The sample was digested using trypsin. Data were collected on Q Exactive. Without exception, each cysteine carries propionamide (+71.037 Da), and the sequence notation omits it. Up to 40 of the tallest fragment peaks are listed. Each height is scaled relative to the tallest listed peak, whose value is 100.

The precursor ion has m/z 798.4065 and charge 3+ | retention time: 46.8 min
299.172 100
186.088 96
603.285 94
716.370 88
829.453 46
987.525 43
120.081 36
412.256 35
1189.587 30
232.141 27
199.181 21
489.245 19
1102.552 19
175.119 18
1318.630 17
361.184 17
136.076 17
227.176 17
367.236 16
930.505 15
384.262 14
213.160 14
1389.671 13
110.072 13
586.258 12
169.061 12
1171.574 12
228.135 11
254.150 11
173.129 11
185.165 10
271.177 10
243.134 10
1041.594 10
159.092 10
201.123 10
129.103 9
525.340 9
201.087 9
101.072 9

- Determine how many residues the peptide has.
  Residues: 23.

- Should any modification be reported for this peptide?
  No.

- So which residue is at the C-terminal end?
  Arginine (R)

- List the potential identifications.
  {"ANLILSSASFAESDGTLINQEGR": 0.99}

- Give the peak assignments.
  101.072 [Imm-Q], 120.081 [Imm-F], 169.061 [b2-NH3], 173.129 [internal LS-CO], 175.119 [y1], 186.088 [b2], 199.181 [internal LI-CO], 201.087 [internal AE], 201.123 [internal LS], 227.176 [internal LI], 228.135 [internal NL], 232.141 [y2], 271.177 [a3], 299.172 [b3], 361.184 [y3], 384.262 [a4], 412.256 [b4], 489.245 [y4], 525.340 [b5], 586.258 [y5-NH3], 603.285 [y5], 716.370 [y6], 829.453 [y7], 930.505 [y8], 987.525 [y9], 1102.552 [y10], 1171.574 [y11-H2O], 1189.587 [y11], 1318.630 [y12], 1389.671 [y13]

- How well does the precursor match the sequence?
  The theoretical m/z is 798.4030, which gives an error of +4.4 ppm.

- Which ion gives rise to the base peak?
  That's b3 at m/z 299.172, in other words the first 3 residues (ANL), charge 1+.